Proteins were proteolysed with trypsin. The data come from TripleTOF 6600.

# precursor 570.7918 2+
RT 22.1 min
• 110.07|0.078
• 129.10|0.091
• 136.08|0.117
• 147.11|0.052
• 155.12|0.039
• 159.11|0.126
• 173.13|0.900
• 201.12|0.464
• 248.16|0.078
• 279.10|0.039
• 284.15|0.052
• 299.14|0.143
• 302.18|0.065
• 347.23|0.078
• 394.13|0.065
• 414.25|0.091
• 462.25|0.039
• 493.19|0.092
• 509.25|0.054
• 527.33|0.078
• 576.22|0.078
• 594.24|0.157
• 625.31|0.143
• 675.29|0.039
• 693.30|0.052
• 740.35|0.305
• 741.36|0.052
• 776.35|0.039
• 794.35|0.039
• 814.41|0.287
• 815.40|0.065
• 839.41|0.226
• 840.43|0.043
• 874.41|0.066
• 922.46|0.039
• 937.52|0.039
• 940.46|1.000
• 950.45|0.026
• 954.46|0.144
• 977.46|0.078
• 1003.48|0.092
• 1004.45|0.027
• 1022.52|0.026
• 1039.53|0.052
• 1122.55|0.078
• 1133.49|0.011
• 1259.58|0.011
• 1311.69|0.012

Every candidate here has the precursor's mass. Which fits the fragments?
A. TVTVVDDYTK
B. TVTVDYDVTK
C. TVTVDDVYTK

Answer B: TVTVDYDVTK. How many b and y ions does each candidate match? 7 for A, 10 for B and 8 for C.

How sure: very strong, 99%
Peak assignments:
* 129.10 = y1-18
* 136.08 = Y immonium
* 147.11 = y1
* 173.13 = a2
* 201.12 = b2
* 347.23 = y3
* 462.25 = y4
* 493.19 = VDYD internal
* 625.31 = y5
* 740.35 = y6
* 776.35 = b7-18
* 794.35 = b7
* 839.41 = y7
* 922.46 = y8-18
* 940.46 = y8
* 1039.53 = y9